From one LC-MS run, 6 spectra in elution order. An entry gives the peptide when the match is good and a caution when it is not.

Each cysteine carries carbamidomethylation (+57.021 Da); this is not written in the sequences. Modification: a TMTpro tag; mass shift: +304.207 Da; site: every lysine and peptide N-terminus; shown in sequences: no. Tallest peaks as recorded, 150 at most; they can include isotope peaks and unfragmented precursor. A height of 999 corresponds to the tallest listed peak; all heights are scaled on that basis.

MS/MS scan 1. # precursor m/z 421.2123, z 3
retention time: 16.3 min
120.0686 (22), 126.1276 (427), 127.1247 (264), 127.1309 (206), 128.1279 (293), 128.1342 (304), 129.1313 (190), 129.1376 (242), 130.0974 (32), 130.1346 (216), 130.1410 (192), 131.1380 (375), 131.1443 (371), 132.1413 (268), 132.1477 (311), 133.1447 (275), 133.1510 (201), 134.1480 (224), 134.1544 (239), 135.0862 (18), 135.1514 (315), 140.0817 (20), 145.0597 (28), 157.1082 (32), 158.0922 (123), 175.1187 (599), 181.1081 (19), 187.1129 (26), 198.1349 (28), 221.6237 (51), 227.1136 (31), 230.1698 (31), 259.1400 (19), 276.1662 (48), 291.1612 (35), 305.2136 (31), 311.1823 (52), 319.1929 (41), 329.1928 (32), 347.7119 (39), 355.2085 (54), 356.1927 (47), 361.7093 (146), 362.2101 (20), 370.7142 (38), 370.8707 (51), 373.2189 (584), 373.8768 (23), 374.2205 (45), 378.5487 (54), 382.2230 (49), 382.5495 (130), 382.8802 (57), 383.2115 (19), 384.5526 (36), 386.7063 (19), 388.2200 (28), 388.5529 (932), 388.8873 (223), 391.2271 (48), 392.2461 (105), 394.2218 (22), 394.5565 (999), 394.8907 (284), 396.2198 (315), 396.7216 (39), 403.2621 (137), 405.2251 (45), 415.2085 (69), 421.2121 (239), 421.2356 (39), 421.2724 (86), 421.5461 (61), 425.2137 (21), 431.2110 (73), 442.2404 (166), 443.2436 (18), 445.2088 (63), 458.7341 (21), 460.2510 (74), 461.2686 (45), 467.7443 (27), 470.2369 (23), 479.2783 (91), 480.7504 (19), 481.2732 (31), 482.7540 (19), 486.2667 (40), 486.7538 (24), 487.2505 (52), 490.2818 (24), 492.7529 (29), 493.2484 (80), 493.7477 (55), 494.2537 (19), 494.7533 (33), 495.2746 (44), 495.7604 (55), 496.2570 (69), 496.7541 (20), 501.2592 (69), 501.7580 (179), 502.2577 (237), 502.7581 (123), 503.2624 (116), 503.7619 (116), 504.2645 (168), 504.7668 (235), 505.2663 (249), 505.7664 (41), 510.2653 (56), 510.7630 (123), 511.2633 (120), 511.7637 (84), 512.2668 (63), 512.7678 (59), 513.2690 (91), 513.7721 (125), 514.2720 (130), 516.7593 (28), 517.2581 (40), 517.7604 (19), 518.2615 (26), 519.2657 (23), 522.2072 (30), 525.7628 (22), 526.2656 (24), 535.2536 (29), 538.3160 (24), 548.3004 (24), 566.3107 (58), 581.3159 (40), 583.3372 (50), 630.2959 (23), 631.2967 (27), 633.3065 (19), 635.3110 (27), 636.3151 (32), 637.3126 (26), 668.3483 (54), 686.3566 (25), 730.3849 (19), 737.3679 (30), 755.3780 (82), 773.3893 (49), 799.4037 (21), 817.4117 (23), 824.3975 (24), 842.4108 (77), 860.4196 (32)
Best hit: SSSRS(ph)PTR [firm, 99%]
Modifications: phosphorylation on S5
Mass error: +0.2 ppm
Bonds covered: 7 of 7
From protein: Leukocyte receptor cluster member 8 (LENG8, Q96PV6)
Protein's organism: Homo sapiens
Interpreted peaks:
175.12 → y(1)
276.17 → y(2)
373.22 → y(3)
187.11 → y(3)++
392.25 → b(1)
479.28 → b(2)
566.31 → b(3)
361.71 → b(4)++
445.21 → b(5)++
157.11 → y(1)-H2O
158.09 → y(1)-NH3
259.14 → y(2)-NH3
355.21 → y(3)-H2O
356.19 → y(3)-NH3
442.24 → y(4)-H3PO4
522.21 → y(4)-H2O
221.62 → y(4)-H3PO4++
386.71 → y(7)-H3PO4++
461.27 → b(2)-H2O
548.30 → b(3)-H2O
396.22 → b(5)-H3PO4++
495.27 → b(7)-H3PO4++
535.25 → b(7)-H2O++
538.32 → a(3)
388.55 → prec-H3PO4+++
415.21 → prec-H2O+++
421.21 → prec+++
305.21 → intact tag
126.13 → reporter
127.12 → reporter
127.13 → reporter
128.13 → reporter
128.13 → reporter
129.13 → reporter
129.14 → reporter
130.13 → reporter
130.14 → reporter
131.14 → reporter
131.14 → reporter
132.14 → reporter
132.15 → reporter
133.14 → reporter
133.15 → reporter
134.15 → reporter
134.15 → reporter
135.15 → reporter
362.21 → b(4)++ isotope
374.22 → y(3) isotope
388.89 → prec-H3PO4+++ isotope
396.72 → b(5)-H3PO4++ isotope
421.55 → prec+++ isotope
443.24 → y(4)-H3PO4 isotope

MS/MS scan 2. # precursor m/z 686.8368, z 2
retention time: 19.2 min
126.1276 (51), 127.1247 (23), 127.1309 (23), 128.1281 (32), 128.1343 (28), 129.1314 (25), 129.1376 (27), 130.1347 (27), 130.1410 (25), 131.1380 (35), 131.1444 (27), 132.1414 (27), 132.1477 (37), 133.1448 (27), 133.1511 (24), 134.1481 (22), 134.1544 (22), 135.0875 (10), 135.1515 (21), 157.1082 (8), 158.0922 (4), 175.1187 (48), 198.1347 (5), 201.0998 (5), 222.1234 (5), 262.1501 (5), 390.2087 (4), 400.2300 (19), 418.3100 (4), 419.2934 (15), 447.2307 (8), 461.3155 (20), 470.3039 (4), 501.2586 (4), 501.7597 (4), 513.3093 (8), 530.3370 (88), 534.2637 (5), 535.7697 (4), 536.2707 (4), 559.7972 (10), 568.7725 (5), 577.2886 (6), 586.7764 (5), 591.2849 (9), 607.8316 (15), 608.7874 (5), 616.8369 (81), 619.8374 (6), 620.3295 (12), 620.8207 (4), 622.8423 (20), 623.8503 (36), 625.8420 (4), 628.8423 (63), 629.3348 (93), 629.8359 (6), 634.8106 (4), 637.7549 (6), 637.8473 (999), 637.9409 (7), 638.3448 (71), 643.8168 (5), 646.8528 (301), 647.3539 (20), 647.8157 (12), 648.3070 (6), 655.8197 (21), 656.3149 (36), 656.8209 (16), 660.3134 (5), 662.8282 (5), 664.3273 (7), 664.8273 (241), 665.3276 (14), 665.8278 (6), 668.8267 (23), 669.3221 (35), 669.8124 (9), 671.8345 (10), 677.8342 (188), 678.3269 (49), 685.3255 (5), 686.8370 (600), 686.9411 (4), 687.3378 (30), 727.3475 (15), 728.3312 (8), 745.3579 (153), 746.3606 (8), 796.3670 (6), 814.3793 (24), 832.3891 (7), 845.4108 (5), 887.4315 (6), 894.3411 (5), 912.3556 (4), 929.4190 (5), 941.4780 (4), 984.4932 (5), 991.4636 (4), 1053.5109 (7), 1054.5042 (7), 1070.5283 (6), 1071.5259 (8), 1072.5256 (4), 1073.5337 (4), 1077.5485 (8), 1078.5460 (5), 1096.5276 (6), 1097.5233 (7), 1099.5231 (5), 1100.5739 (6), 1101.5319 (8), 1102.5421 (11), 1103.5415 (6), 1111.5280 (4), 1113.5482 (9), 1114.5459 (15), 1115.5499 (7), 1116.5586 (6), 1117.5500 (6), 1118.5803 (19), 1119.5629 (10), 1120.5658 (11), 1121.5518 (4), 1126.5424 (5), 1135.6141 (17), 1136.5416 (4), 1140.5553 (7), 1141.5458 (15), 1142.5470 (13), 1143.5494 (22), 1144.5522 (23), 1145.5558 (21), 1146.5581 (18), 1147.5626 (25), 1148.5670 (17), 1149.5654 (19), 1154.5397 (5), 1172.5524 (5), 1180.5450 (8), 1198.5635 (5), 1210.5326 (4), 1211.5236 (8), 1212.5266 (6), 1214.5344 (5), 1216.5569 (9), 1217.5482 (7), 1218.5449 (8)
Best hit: RS(ph)PGGSGGASR [good, 90%]
Modifications: phosphorylation on S2
Mass error: +0.7 ppm
Bonds covered: 9 of 10
From protein: Endoplasmic reticulum metallopeptidase 1 (ERMP1, Q7Z2K6)
Protein's organism: Homo sapiens
Interpreted peaks:
175.12 → y(1)
262.15 → y(2)
390.21 → y(4)
447.23 → y(5)
534.26 → y(6)
591.28 → y(7)
648.31 → y(8)
745.36 → y(9)
912.36 → y(10)
461.32 → b(1)
1111.53 → b(9)
1198.56 → b(10)
157.11 → y(1)-H2O
158.09 → y(1)-NH3
727.35 → y(9)-H2O
728.33 → y(9)-NH3
814.38 → y(10)-H3PO4
894.34 → y(10)-H2O
530.34 → b(2)-H3PO4
1100.57 → b(10)-H3PO4
1180.55 → b(10)-H2O
637.85 → prec-H3PO4++
677.83 → prec-H2O++
678.33 → prec-NH3++
686.84 → prec++
126.13 → reporter
127.12 → reporter
127.13 → reporter
128.13 → reporter
128.13 → reporter
129.13 → reporter
129.14 → reporter
130.13 → reporter
130.14 → reporter
131.14 → reporter
131.14 → reporter
132.14 → reporter
132.15 → reporter
133.14 → reporter
133.15 → reporter
134.15 → reporter
134.15 → reporter
135.15 → reporter
638.34 → prec-H3PO4++ isotope
687.34 → prec++ isotope
746.36 → y(9) isotope

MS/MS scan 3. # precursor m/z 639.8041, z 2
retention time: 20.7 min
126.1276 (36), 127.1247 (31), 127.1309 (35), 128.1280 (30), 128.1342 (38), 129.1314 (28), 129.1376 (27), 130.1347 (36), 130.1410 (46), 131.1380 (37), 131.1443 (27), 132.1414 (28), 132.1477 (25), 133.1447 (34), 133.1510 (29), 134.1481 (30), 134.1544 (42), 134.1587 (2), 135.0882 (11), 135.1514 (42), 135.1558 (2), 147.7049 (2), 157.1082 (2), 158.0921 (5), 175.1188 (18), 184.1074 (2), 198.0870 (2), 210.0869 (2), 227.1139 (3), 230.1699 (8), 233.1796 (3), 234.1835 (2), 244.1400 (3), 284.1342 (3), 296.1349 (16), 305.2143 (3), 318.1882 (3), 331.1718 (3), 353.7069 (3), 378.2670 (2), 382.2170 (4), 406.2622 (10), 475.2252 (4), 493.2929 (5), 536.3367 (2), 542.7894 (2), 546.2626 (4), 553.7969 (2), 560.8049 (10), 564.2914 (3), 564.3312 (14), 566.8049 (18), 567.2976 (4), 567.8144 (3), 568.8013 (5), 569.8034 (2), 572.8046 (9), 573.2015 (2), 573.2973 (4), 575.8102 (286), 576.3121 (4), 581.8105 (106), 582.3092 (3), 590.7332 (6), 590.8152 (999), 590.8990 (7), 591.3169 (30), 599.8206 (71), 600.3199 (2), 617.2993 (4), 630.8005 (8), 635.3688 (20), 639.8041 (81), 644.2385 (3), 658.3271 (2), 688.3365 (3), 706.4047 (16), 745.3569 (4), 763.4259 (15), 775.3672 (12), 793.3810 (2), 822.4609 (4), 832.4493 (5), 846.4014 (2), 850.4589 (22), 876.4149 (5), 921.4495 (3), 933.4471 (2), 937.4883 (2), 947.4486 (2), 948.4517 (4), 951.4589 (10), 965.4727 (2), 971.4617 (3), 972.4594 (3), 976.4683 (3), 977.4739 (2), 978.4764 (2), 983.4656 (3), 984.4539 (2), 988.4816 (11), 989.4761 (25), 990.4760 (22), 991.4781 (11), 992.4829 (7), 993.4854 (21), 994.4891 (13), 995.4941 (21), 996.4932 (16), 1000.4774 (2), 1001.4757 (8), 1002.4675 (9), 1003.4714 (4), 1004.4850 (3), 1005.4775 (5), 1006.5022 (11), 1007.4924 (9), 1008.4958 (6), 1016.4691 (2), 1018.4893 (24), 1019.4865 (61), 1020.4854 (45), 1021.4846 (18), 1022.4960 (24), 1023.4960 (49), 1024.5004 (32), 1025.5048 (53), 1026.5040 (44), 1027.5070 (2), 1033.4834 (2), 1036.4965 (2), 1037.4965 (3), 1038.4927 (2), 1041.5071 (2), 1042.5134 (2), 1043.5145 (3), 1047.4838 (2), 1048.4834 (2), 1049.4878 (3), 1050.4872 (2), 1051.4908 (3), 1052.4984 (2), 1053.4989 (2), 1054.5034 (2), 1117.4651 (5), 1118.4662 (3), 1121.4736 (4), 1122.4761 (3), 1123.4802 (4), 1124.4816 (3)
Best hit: TSAAAGSSS(ph)R [tentative, 55%]; else TSAAAGSS(ph)SR [tentative, 40%]
From protein: E3 ubiquitin-protein ligase HECTD1 (HECTD1, Q9ULT8)
Protein's organism: Homo sapiens
Interpreted peaks, taking the likeliest candidate:
175.12 → y(1)
573.20 → y(5)
644.24 → y(6)
406.26 → b(1)
493.29 → b(2)
564.33 → b(3)
635.37 → b(4)
706.40 → b(5)
763.43 → b(6)
850.46 → b(7)
937.49 → b(8)
157.11 → y(1)-H2O
158.09 → y(1)-NH3
244.14 → y(2)-H3PO4
331.17 → y(3)-H3PO4
475.23 → y(5)-H3PO4
546.26 → y(6)-H3PO4
617.30 → y(7)-H3PO4
688.34 → y(8)-H3PO4
775.37 → y(9)-H3PO4
832.45 → b(7)-H2O
378.27 → a(1)
536.34 → a(3)
822.46 → a(7)
590.82 → prec-H3PO4++
630.80 → prec-H2O++
639.80 → prec++
305.21 → intact tag
126.13 → reporter
127.12 → reporter
127.13 → reporter
128.13 → reporter
128.13 → reporter
129.13 → reporter
129.14 → reporter
130.13 → reporter
130.14 → reporter
131.14 → reporter
131.14 → reporter
132.14 → reporter
132.15 → reporter
133.14 → reporter
133.15 → reporter
134.15 → reporter
134.15 → reporter
134.16 → reporter
135.15 → reporter
135.16 → reporter
591.32 → prec-H3PO4++ isotope

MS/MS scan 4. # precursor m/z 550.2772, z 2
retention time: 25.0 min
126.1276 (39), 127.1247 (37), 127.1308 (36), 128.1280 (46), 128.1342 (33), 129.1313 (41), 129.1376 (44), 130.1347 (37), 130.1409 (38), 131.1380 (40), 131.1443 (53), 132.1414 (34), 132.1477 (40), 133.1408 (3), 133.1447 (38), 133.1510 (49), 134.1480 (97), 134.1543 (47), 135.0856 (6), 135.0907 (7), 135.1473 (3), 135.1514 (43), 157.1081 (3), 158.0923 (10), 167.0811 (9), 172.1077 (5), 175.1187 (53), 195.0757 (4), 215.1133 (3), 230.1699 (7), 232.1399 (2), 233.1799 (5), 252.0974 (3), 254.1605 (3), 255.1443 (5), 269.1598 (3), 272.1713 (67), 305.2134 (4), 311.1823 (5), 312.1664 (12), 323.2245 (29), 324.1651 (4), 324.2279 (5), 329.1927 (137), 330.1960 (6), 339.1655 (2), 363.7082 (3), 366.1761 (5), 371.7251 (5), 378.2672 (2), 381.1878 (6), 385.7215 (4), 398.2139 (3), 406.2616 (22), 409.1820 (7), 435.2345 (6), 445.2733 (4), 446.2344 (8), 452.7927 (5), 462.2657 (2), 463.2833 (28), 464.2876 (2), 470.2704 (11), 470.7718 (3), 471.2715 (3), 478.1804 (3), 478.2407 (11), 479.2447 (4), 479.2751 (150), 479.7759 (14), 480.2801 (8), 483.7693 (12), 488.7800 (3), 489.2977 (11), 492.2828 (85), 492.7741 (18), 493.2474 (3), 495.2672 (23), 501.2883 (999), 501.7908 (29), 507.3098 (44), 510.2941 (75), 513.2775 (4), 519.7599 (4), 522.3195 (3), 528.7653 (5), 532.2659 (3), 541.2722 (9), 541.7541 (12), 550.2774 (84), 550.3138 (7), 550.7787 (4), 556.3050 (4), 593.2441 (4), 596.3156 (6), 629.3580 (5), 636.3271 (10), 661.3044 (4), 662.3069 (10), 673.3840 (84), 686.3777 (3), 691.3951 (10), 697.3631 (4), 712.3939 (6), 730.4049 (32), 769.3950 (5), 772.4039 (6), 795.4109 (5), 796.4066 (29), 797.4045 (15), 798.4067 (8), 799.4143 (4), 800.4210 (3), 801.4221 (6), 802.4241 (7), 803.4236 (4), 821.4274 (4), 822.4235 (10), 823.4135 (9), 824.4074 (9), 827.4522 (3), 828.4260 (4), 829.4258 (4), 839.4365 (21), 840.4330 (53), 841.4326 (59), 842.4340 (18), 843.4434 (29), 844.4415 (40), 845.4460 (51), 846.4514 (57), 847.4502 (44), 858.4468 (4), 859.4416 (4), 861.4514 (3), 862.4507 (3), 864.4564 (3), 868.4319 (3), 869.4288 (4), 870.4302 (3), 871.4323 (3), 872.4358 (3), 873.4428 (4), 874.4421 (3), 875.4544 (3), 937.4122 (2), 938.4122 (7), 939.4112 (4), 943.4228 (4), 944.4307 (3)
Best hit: TTPS(ph)PGR [good, 95%]
Modifications: phosphorylation on S4
Mass error: +0.3 ppm
Bonds covered: 5 of 6
From protein: Nuclear receptor coactivator 6 (NCOA6, Q14686)
Protein's organism: Homo sapiens
Interpreted peaks:
175.12 → y(1)
232.14 → y(2)
329.19 → y(3)
593.24 → y(5)
406.26 → b(1)
507.31 → b(2)
157.11 → y(1)-H2O
158.09 → y(1)-NH3
215.11 → y(2)-NH3
311.18 → y(3)-H2O
312.17 → y(3)-NH3
398.21 → y(4)-H3PO4
478.18 → y(4)-H2O
495.27 → y(5)-H3PO4
596.32 → y(6)-H3PO4
489.30 → b(2)-H2O
673.38 → b(4)-H3PO4
827.45 → b(6)-H3PO4
378.27 → a(1)
501.29 → prec-H3PO4++
541.27 → prec-H2O++
541.75 → prec-NH3++
550.28 → prec++
305.21 → intact tag
126.13 → reporter
127.12 → reporter
127.13 → reporter
128.13 → reporter
128.13 → reporter
129.13 → reporter
129.14 → reporter
130.13 → reporter
130.14 → reporter
131.14 → reporter
131.14 → reporter
132.14 → reporter
132.15 → reporter
133.14 → reporter
133.14 → reporter
133.15 → reporter
134.15 → reporter
134.15 → reporter
135.15 → reporter
135.15 → reporter
330.20 → y(3) isotope
501.79 → prec-H3PO4++ isotope
550.78 → prec++ isotope

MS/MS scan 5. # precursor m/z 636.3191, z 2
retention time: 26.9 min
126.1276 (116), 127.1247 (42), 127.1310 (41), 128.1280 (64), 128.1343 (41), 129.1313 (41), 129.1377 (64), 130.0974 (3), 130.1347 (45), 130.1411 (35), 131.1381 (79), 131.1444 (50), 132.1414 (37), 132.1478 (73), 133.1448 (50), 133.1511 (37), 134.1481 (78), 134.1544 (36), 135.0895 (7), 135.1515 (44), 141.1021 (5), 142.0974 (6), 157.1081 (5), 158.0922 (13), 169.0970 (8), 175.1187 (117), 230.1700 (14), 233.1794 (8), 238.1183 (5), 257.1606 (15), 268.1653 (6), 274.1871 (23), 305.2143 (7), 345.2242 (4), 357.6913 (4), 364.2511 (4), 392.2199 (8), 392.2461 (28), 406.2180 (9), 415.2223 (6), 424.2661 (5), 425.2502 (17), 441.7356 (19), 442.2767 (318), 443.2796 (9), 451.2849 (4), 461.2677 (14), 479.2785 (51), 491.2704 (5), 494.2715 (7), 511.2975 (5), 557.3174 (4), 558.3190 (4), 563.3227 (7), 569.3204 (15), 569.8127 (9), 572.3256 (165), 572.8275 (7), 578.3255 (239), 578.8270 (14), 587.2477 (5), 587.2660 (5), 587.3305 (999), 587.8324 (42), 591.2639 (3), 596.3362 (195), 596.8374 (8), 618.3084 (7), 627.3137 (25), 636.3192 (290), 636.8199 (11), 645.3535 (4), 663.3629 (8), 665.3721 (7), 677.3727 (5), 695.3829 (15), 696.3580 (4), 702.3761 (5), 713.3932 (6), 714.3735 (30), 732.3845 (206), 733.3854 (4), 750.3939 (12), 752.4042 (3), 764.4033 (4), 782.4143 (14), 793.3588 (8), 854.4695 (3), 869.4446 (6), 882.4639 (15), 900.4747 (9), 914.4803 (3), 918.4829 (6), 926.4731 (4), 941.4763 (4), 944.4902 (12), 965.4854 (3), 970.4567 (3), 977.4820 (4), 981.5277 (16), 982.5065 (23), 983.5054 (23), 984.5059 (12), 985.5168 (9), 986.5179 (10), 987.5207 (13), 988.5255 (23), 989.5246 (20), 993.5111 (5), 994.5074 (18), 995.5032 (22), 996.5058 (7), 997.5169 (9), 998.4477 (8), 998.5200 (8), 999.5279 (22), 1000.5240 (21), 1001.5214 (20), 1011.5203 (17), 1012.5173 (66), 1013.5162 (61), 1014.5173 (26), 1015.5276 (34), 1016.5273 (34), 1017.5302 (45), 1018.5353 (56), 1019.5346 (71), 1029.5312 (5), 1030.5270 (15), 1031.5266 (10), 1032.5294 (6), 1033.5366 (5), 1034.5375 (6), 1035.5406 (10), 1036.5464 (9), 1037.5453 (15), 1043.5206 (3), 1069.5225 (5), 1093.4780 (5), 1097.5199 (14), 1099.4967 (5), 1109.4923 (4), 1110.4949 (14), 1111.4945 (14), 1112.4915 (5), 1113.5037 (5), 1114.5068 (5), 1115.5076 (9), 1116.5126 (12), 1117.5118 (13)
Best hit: SSPSS(ph)PAVR [good, 90%]; else SSPS(ph)SPAVR [speculative, 10%]
Modifications: phosphorylation on S5
Mass error: -0.5 ppm
Bonds covered: 7 of 8
From protein: Trafficking protein particle complex subunit 14 (TRAPPC14, Q8WVR3)
Protein's organism: Homo sapiens
Interpreted peaks, taking the likeliest candidate:
175.12 → y(1)
274.19 → y(2)
345.22 → y(3)
442.28 → y(4)
793.36 → y(7)
392.25 → b(1)
479.28 → b(2)
663.36 → b(4)
998.45 → b(7)
1097.52 → b(8)
157.11 → y(1)-H2O
158.09 → y(1)-NH3
257.16 → y(2)-NH3
424.27 → y(4)-H2O
425.25 → y(4)-NH3
511.30 → y(5)-H3PO4
591.26 → y(5)-H2O
695.38 → y(7)-H3PO4
782.41 → y(8)-H3PO4
461.27 → b(2)-H2O
645.35 → b(4)-H2O
732.38 → b(5)-H3PO4
900.47 → b(7)-H3PO4
364.25 → a(1)
451.28 → a(2)
970.46 → a(7)
1069.52 → a(8)
587.33 → prec-H3PO4++
627.31 → prec-H2O++
636.32 → prec++
141.10 → internal PA-CO
169.10 → internal PA
268.17 → internal PAV
305.21 → intact tag
126.13 → reporter
127.12 → reporter
127.13 → reporter
128.13 → reporter
128.13 → reporter
129.13 → reporter
129.14 → reporter
130.13 → reporter
130.14 → reporter
131.14 → reporter
131.14 → reporter
132.14 → reporter
132.15 → reporter
133.14 → reporter
133.15 → reporter
134.15 → reporter
134.15 → reporter
135.15 → reporter
443.28 → y(4) isotope
587.83 → prec-H3PO4++ isotope
636.82 → prec++ isotope
733.39 → b(5)-H3PO4 isotope

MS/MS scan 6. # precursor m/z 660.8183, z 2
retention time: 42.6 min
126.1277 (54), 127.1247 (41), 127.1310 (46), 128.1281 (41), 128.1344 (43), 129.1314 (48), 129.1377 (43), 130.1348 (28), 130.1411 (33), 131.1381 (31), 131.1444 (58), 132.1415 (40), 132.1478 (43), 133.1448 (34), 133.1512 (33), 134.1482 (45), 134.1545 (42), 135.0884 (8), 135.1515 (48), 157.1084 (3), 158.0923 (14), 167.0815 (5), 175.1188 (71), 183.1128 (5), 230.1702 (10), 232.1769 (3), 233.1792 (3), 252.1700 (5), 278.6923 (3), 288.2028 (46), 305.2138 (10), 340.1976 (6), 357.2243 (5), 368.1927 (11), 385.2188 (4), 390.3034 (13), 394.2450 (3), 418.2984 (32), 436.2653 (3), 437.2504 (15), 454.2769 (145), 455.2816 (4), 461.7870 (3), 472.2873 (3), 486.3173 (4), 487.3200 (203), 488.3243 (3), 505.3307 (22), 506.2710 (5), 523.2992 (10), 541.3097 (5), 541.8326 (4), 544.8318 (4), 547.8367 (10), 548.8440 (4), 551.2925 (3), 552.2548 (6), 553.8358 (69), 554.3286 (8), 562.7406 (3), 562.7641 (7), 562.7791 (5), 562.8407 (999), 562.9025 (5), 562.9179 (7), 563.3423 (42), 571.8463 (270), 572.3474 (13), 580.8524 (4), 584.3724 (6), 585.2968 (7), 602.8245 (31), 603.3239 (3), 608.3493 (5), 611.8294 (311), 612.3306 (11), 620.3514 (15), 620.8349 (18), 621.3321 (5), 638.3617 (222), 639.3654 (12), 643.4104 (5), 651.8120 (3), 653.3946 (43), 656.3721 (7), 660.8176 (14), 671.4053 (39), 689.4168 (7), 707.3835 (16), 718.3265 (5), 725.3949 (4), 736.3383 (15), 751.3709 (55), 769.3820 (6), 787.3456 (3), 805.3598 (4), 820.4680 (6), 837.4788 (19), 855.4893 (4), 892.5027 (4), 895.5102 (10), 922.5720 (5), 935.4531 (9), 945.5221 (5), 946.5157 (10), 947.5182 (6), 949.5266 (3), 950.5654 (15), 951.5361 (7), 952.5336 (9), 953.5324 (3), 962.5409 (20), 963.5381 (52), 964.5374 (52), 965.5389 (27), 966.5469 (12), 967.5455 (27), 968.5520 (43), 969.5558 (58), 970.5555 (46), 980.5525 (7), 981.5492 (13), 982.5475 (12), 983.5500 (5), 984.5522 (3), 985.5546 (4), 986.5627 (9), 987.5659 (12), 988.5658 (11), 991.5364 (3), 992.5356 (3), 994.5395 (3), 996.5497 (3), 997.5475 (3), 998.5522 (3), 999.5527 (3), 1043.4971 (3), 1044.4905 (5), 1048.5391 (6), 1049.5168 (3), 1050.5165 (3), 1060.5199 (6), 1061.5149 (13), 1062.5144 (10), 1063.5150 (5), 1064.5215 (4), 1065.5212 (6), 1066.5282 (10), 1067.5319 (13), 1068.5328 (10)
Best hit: LS(ph)PSPS(ph)LR [good, 90%]; else LS(ph)PS(ph)PSLR [speculative, 10%]
Modifications: phosphorylation on S2 and phosphorylation on S6
Mass error: +0.6 ppm
Bonds covered: 5 of 7
From protein: Zinc finger CCCH domain-containing protein 13 (ZC3H13, Q5T200)
Protein's organism: Homo sapiens
Interpreted peaks, taking the likeliest candidate:
175.12 → y(1)
288.20 → y(2)
552.25 → y(4)
736.34 → y(6)
418.30 → b(1)
585.30 → b(2)
769.38 → b(4)
157.11 → y(1)-H2O
158.09 → y(1)-NH3
357.22 → y(3)-H3PO4
454.28 → y(4)-H3PO4
541.31 → y(5)-H3PO4
638.36 → y(6)-H3PO4
718.33 → y(6)-H2O
805.36 → y(7)-H3PO4
487.32 → b(2)-H3PO4
584.37 → b(3)-H3PO4
671.41 → b(4)-H3PO4
751.37 → b(4)-H2O
935.45 → b(6)-H3PO4
1048.54 → b(7)-H3PO4
390.30 → a(1)
611.83 → prec-H3PO4++
651.81 → prec-H2O++
660.82 → prec++
305.21 → intact tag
126.13 → reporter
127.12 → reporter
127.13 → reporter
128.13 → reporter
128.13 → reporter
129.13 → reporter
129.14 → reporter
130.13 → reporter
130.14 → reporter
131.14 → reporter
131.14 → reporter
132.14 → reporter
132.15 → reporter
133.14 → reporter
133.15 → reporter
134.15 → reporter
134.15 → reporter
135.15 → reporter
455.28 → y(4)-H3PO4 isotope
488.32 → b(2)-H3PO4 isotope
612.33 → prec-H3PO4++ isotope
639.37 → y(6)-H3PO4 isotope

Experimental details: The sample was sourced from Homo sapiens. Conditions of this sample: run type: fraction series; extract: Fe-NTA phosphopeptide enrichment; fraction: 9. Digestion was done with trypsin. Note that the data were acquired on Orbitrap Ascend with HCD fragmentation.